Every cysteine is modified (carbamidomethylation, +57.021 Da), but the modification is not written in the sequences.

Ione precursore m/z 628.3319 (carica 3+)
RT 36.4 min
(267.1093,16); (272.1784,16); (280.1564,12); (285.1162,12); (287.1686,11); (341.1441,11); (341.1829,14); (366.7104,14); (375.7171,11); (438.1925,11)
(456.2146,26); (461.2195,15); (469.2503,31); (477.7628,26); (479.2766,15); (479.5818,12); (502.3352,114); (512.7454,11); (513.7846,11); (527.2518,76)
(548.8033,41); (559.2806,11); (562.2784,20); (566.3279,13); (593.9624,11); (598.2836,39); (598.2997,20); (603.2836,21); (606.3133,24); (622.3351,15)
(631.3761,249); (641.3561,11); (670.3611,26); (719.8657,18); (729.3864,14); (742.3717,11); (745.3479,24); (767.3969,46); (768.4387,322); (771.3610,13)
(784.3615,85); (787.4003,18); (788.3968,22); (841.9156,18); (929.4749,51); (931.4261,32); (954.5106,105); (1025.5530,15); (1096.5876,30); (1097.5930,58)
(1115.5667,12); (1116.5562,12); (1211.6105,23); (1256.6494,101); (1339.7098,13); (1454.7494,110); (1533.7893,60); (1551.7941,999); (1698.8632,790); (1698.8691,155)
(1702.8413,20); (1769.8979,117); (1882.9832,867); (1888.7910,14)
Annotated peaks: 267.11 -> internal HE | 341.18 -> internal PDK | 375.72 -> y6-H2O^2 | 469.25 -> y7-NH3^2 | 477.76 -> y7^2 | 502.34 -> y4 | 548.80 -> y9^2 | 598.28 -> internal PDKDAA | 606.31 -> y10^2 | 622.34 -> prec-H2O^3 | 631.38 -> y5 | 670.36 -> y11^2 | 767.40 -> y13-H2O^2 | 768.44 -> y6 | 787.40 -> b7 | 929.47 -> b9 | 954.51 -> y7 | 1025.55 -> y8 | 1096.59 -> y9 | 1211.61 -> y10 | 1339.71 -> y11 | 1454.75 -> y12 | 1533.79 -> y13-H2O | 1551.79 -> y13 | 1698.86 -> y14 | 1769.90 -> y15 | 1882.98 -> prec
Suggested sequence: LAFPDKDAAWHETILR
Match confidence: 0.99
Other possibilities: none
Modified residues: none; Chemical formula: C87H131N23O24; Calculated monoisotopic mass: 1881.9737 Da; Explained intensity: 81%; Backbone bonds with an ion: 12 of 15

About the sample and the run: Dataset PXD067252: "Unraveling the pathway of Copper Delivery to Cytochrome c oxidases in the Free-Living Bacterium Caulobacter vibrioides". The analysed material came from Caulobacter vibrioides NA1000. Experimental condition: strain: NA1000; material: whole cells. Enzyme: trypsin. Measurements were performed with timsTOF Pro as the instrument.